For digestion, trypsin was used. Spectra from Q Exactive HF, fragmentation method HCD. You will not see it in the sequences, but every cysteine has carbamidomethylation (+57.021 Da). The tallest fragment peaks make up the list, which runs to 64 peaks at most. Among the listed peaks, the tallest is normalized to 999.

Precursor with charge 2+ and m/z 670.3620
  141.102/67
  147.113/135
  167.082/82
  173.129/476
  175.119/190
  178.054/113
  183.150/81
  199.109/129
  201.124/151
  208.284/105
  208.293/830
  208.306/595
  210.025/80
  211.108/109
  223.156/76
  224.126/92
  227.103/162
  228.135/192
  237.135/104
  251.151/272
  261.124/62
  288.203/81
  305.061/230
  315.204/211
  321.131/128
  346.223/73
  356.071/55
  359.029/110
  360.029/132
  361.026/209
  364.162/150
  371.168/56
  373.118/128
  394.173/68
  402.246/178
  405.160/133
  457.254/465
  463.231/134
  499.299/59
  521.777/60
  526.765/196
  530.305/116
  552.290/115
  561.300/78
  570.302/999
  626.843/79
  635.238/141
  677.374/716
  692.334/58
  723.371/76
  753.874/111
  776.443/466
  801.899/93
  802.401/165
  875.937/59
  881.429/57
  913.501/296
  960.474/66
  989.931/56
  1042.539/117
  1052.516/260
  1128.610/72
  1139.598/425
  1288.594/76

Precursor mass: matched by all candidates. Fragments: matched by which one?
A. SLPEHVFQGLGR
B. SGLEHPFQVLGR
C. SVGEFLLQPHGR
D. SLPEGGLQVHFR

Answer A: SLPEHVFQGLGR.

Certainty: 98%
Ion assignments: 570.302 is y10²⁺; 677.374 is y6; 173.129 is a2; 776.443 is y7; 457.254 is y8²⁺; 1139.598 is y10; 913.501 is y8; 228.135 is internal-GLG; 175.119 is y1; 402.246 is y4; 227.103 is internal-PE; 201.124 is b2; 364.162 is internal-PEH; 463.231 is internal-PEHV; 199.109 is internal-PE-CO; 1042.539 is y9; 530.305 is y5; 237.135 is internal-HV; 626.843 is y11²⁺; 561.300 is y10-H2O²⁺; 521.777 is y9²⁺